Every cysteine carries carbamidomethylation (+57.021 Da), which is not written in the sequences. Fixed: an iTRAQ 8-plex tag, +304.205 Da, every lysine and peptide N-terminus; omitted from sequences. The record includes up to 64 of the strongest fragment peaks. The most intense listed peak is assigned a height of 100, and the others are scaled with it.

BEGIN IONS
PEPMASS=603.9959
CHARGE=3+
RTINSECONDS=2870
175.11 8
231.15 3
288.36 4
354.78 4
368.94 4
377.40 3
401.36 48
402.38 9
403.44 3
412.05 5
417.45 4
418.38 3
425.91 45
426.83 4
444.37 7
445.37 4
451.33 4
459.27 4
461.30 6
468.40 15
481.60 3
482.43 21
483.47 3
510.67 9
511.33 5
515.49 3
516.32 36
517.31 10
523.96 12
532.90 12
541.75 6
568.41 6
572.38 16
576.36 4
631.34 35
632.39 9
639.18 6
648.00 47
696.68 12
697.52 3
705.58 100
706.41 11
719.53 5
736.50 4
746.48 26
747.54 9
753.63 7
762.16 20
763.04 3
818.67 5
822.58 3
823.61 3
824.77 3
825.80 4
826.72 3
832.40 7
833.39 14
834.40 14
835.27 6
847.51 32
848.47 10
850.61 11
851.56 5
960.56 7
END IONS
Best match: RQFNLTDDDLLR
Certainty: 0.99
Theoretical neutral mass: 1808.9688 Da | Bond coverage: 10 of 11 | Protein match: 1,4-alpha-glucan branching enzyme (Gbe1, A0A0G2JTB2) | Position in protein: 590-601 | Neutral mass: 1808.966 Da
Fragment assignments: {"175.11": "y1", "288.36": "y2", "401.36": "y3", "402.38": "y3 13C", "425.91": "b4(2+)", "461.30": "b1", "482.43": "b5(2+)", "516.32": "y4", "517.31": "y4 13C", "523.96": "b6-18(2+)", "532.90": "b6(2+)", "572.38": "b2-17", "631.34": "y5", "632.39": "y5 13C", "648.00": "b8(2+)", "696.68": "b9-18(2+)", "705.58": "b9(2+)", "719.53": "b3-17", "736.50": "b3", "746.48": "y6", "747.54": "y6 13C", "762.16": "b10(2+)", "818.67": "b11(2+)", "822.58": "a4", "847.51": "y7", "848.47": "y7 13C", "850.61": "b4", "851.56": "b4 13C", "960.56": "y8"}

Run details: In terms of species, the sample is from Rattus rattus. The sample: material: INS-1E insulinoma cells; strain: INS-1E. Protein cleavage by trypsin. Instrument = LTQ Orbitrap Velos; fragmentation = CID. Fragments were measured at unit resolution, so match them within 0.5 m/z.